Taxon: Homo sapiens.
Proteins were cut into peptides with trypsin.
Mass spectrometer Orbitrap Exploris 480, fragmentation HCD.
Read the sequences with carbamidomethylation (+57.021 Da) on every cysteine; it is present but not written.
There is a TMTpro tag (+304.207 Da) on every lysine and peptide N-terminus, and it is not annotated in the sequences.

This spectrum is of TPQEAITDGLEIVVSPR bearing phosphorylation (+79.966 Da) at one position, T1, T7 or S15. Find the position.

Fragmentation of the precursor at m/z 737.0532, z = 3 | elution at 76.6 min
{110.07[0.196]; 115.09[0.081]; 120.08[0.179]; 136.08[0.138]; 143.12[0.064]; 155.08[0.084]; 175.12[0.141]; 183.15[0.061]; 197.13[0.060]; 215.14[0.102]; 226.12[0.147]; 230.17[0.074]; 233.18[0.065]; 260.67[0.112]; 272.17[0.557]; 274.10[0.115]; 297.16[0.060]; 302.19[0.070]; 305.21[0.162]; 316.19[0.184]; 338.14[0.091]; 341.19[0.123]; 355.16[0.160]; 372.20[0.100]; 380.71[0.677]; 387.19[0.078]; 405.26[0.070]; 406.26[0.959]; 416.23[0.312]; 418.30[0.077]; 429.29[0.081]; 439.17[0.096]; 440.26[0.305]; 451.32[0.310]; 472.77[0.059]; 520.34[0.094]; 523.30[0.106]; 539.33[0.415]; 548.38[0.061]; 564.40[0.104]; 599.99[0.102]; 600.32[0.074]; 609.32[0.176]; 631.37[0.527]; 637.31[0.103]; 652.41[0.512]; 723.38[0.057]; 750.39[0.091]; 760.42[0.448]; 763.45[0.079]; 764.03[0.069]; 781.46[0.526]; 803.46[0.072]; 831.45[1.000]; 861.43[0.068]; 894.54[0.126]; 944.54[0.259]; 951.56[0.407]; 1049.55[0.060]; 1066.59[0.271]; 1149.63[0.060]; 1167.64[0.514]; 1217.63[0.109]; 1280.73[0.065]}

There is a fit between y3 at 439.17, y5 at 637.31 and b9 at 1217.63 and S15, and none between y3 at 439.17, y5 at 637.31 and b9 at 1217.63 and T7. With the modification on S15 there is a fit to b1 at 406.26, b3 at 631.37 and b5 at 831.45; with it on T1 there is not. The site turns out to be S15: TPQEAITDGLEIVVS[Phospho]PR.

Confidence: confident, 99%
Matched peaks: 175.12 = y1; 272.17 = y2; 439.17 = y3; 637.31 = y5; 750.39 = y6; 406.26 = b1; 631.37 = b3; 760.42 = b4; 831.45 = b5; 944.54 = b6; 1217.63 = b9; 341.19 = y3-H3PO4; 440.26 = y4-H3PO4; 539.33 = y5-H3PO4; 652.41 = y6-H3PO4; 781.46 = y7-H3PO4; 861.43 = y7-H2O; 894.54 = y8-H3PO4; 951.56 = y9-H3PO4; 1066.59 = y10-H3PO4; 1167.64 = y11-H3PO4; 1280.73 = y12-H3PO4; 803.46 = a5; 197.13 = int IT-H2O; 215.14 = int IT; 226.12 = int PQ; 274.10 = int TDG; 355.16 = int PQE; 387.19 = int ITDG; 305.21 = whole tag